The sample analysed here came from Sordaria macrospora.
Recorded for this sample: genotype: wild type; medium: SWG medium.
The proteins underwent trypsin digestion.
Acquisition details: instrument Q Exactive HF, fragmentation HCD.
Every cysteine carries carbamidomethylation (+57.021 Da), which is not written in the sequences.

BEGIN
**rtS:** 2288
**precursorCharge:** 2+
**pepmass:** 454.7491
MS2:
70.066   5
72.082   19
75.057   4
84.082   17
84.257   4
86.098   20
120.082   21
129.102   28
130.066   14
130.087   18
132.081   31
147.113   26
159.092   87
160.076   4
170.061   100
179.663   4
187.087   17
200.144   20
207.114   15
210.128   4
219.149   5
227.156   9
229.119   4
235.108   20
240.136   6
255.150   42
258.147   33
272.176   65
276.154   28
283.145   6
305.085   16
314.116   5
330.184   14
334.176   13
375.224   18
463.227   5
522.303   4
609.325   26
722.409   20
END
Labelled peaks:
72.08 → V immonium
84.08 → K-NH3 immonium
86.10 → L/I immonium
120.08 → F immonium
129.10 → y1-H2O
130.09 → y1-NH3
147.11 → y1
159.09 → W immonium
207.11 → internal SF-CO
229.12 → internal VE
235.11 → internal SF
258.15 → y2-H2O
272.18 → a2
276.15 → y2
334.18 → internal SFV
375.22 → y3
609.33 → y5
722.41 → y6
Plausible peptides:
1. WISFVEK | confident, 99%
Mods: none | Precursor mass error: +3.6 ppm | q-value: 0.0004 | Residues the ladder does not order: S3-F4